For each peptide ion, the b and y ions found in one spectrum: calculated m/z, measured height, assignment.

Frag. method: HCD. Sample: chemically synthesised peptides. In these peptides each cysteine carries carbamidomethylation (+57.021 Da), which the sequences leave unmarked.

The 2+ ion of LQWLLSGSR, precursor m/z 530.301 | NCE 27
175.119	0.8% y1
242.150	45.8% b2
262.151	0.5% y2
316.690	0.2% y6++
319.172	4.1% y3
406.204	15.9% y4
409.730	2.9% y7++
428.229	11.7% b3
473.759	3.5% y8++
519.289	24.2% y5
541.313	4.7% b4
632.373	24.7% y6
654.397	1.3% b5
741.429	0.7% b6
818.452	100.0% y7
946.510	1.9% y8

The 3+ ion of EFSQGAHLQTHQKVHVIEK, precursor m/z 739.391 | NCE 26
147.113	16.7% y1
276.155	17.0% y2
277.118	17.9% b2
389.239	16.9% y3
488.308	6.8% y4
609.851	15.8% y10++
618.791	9.1% b11++
625.367	10.5% y5
673.881	8.5% y11++
724.435	10.2% y6
730.423	18.3% y12++
746.868	7.9% b13++
757.326	9.8% b7
798.952	49.6% y13++
834.471	14.7% y14++
852.530	18.8% y7
862.981	85.2% y15++
864.932	6.5% b15++
927.011	27.8% y16++
970.527	97.7% y17++
971.008	100.0% b17++
1035.529	20.7% b18++

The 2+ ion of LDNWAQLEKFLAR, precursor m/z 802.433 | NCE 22
175.119	8.0% y1
229.118	1.5% b2
246.156	6.6% y2
343.161	7.8% b3
359.240	7.7% y3
506.309	10.4% y4
529.241	7.0% b4
538.317	2.5% y9++
600.278	8.1% b5
631.356	7.6% y10++
634.404	14.6% y5
679.859	3.4% b11++
688.378	100.0% y11++
728.336	5.6% b6
745.891	11.0% y12++
763.446	17.2% y6
841.420	6.0% b7
876.530	14.4% y7
970.463	6.4% b8
1004.589	18.8% y8
1075.626	24.3% y9
1245.626	3.3% b10
1261.705	2.3% y10
1429.747	4.0% b12

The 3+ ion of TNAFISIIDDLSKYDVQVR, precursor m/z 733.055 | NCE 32
175.119	15.6% y1
216.098	100.0% b2
274.187	4.9% y2
287.135	81.7% b3
402.246	8.9% y3
434.203	11.3% b4
454.253	2.5% y7++
497.769	3.1% y8++
501.314	35.8% y4
547.287	3.0% b5
554.311	4.6% y9++
611.825	10.7% y10++
616.341	17.8% y5
669.338	13.2% y11++
725.880	26.0% y12++
779.405	37.5% y6
782.422	13.0% y13++
825.938	44.6% y14++
882.481	24.2% y15++
907.500	17.9% y7
956.015	9.6% y16++
991.533	7.7% y17++
994.532	37.3% y8
1107.616	14.6% y9
1222.643	14.1% y10
1337.670	26.6% y11
1450.754	15.9% y12
1563.838	1.7% y13
1650.870	3.5% y14

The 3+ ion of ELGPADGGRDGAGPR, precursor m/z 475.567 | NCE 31
175.119	1.0% y1
243.134	3.2% b2
272.172	0.2% y2
286.643	0.2% y6++
329.193	1.2% y3
364.694	0.4% y7++
393.204	2.0% y8++
400.230	0.3% y4
421.715	51.5% y9++
457.252	7.7% y5
479.228	44.8% y10++
514.747	53.3% y11++
563.273	26.8% y12++
572.279	2.2% y6
583.272	5.1% b6
591.784	100.0% y13++
648.326	4.3% y14++

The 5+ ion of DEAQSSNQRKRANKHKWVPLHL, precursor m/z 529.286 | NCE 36
132.102	8.5% y1
240.152	3.2% y4++
245.077	100.0% b2
269.161	81.3% y2
316.114	8.2% b3
382.245	5.1% y3
382.726	0.7% y6++
446.774	15.0% y7++
479.298	61.1% y4
515.303	7.2% y8++
704.740	2.6% y17+++
733.750	9.6% y18+++
764.445	10.3% y6
776.437	2.0% y19+++
892.540	2.2% y7

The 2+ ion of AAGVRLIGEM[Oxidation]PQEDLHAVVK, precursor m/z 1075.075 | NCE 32
345.250	10.3% y3
416.287	25.8% y4
553.346	31.4% y5
666.430	31.9% y6
681.441	13.0% b7
867.436	85.4% b16++
902.954	100.0% b17++
952.488	94.9% b18++
1002.023	53.6% b19++
1014.540	26.6% b10
1135.611	12.1% y10
1368.694	12.9% b13
1483.721	24.5% b14
1596.805	23.7% b15

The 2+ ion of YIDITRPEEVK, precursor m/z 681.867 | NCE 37
147.113	29.8% y1
246.181	22.9% y2
277.155	15.5% b2
375.224	2.3% y3
392.182	23.8% b3
486.280	12.8% y8++
505.266	0.7% b4
543.793	5.0% y9++
600.335	9.6% y10++
601.319	11.7% y5
757.420	5.9% y6
762.414	6.0% b6
858.468	25.3% y7
859.467	7.0% b7
971.552	25.6% y8
988.510	11.5% b8
1086.579	100.0% y9
1117.552	37.4% b9
1199.663	12.9% y10
1216.621	5.0% b10

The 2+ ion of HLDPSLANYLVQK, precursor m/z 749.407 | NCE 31
147.113	11.2% y1
251.150	100.0% b2
275.171	20.7% y2
366.177	63.4% b3
367.695	4.4% b7++
374.240	18.0% y3
424.717	5.1% b8++
463.230	1.4% b4
487.324	11.6% y4
506.248	18.7% b9++
550.262	3.6% b5
562.790	3.0% b10++
566.822	5.0% y10++
612.325	1.3% b11++
650.387	7.8% y5
663.346	8.4% b6
734.383	9.1% b7
764.430	8.1% y6
835.467	10.4% y7
848.426	25.8% b8
948.551	4.6% y8
1011.489	24.4% b9
1035.583	3.5% y9
1124.573	22.1% b10
1132.636	69.4% y10
1223.642	18.8% b11
1247.663	47.5% y11
1351.700	3.8% b12
1360.747	10.0% y12

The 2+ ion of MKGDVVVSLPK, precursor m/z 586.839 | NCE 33
147.113	8.7% y1
244.166	88.4% y2
260.143	21.5% b2
317.164	4.0% b3
357.250	8.1% y3
408.718	0.6% b8++
432.191	8.8% b4
444.282	16.6% y4
521.319	49.0% y10++
531.260	6.1% b5
543.350	12.2% y5
630.328	7.2% b6
642.419	18.0% y6
729.396	5.3% b7
741.487	12.9% y7
816.428	5.5% b8
856.514	7.9% y8
913.535	100.0% y9
929.512	10.5% b9
1041.630	11.8% y10

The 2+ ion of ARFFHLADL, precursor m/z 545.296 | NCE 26
132.102	3.8% y1
228.146	1.1% b2
247.129	10.0% y2
318.166	4.9% y3
330.174	33.0% b5++
375.214	0.7% b3
386.716	47.9% b6++
422.235	55.4% b7++
431.250	4.7% y4
479.748	100.0% b8++
509.777	0.5% y8++
522.282	10.3% b4
568.309	4.1% y5
659.341	39.1% b5
715.377	0.6% y6
772.425	12.8% b6
843.462	5.0% b7
862.446	1.3% y7
958.489	3.2% b8

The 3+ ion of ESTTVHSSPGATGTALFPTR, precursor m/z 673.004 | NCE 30
175.119	23.7% y1
217.082	16.2% b2
373.219	67.6% y3
520.288	100.0% y4
578.267	8.4% b12++
594.822	9.9% y12++
633.372	96.6% y5
655.305	19.8% b6
657.302	8.3% b14++
704.409	53.9% y6
805.457	30.7% y7
829.369	17.8% b8
862.478	46.8% y8
983.443	10.2% b10
1054.480	18.0% b11